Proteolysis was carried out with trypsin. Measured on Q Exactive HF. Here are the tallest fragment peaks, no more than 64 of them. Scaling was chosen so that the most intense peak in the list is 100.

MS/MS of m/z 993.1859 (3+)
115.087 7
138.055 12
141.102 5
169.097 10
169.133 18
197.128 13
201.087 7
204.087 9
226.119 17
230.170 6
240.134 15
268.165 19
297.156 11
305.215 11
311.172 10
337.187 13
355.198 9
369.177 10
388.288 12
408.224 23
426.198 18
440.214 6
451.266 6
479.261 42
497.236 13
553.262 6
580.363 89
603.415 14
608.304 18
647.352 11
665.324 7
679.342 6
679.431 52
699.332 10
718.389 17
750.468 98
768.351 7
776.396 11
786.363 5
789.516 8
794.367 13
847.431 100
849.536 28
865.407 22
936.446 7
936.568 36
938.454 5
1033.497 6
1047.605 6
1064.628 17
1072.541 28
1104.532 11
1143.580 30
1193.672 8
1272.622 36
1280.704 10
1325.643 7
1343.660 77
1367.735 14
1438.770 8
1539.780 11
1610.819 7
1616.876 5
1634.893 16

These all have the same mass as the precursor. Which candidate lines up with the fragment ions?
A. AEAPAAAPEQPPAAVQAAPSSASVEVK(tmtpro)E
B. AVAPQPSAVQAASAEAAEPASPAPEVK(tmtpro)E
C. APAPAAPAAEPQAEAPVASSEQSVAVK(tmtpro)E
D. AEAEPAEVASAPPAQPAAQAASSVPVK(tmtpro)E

Answer: C

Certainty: 0.99
Peak assignments: 141.102 a2, 169.097 b2, 169.133 int. PV-CO, 197.128 int. PV, 201.087 int. AE, 226.119 int. PQ, 240.134 b3, 268.165 int. APV, 297.156 int. PQA, 305.215 intact tag, 311.172 int. APAA, 337.187 b4, 355.198 int. PVAS, 369.177 int. PAAE, 408.224 b5, 426.198 int. AEPQ, 451.266 a6, 479.261 b6, 497.236 int. PQAEA, 580.363 y2, 603.415 int. AVK(tmtpro), 647.352 b8, 679.431 y3, 718.389 b9, 750.468 y4, 847.431 b10, 849.536 y5, 936.568 y6, 1047.605 y7-NH3, 1064.628 y7, 1072.541 b12, 1143.580 b13, 1193.672 y8, 1272.622 b14, 1280.704 y9, 1325.643 b15-H2O, 1343.660 b15, 1367.735 y10, 1438.770 y11, 1539.780 b17, 1610.819 b18, 1616.876 y13-H2O, 1634.893 y13